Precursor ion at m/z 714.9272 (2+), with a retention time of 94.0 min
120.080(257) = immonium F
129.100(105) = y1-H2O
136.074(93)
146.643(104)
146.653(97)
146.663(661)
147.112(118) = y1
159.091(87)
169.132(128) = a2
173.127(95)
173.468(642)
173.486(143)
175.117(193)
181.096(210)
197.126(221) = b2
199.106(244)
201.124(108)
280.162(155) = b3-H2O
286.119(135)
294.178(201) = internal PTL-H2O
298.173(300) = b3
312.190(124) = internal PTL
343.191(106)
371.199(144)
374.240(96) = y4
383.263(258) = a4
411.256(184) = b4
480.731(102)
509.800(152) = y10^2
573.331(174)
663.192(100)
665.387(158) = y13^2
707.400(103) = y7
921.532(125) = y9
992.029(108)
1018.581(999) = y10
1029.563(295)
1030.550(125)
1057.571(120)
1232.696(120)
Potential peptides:
#1 VPTLPTISFVLGGK [0.99]
Modifications: none; Chemical formula: C68H113N15O18; Theoretical neutral mass: 1427.8388 Da; Error: +0.7 ppm; Matched intensity: 47%; Protein: Cathepsin D (ROHU_026445, A0A498LV43); Location: 318-331; Precursor neutral mass: 1427.840 Da

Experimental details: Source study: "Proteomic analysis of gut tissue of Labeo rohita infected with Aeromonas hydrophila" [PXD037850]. Sample from Labeo rohita. Experimental condition: material: intestine tissue; treatment: vehicle (PBS injection); time: 48 hours post infection. Peptides were generated by digestion with trypsin. Acquisition: HCD on Orbitrap Fusion.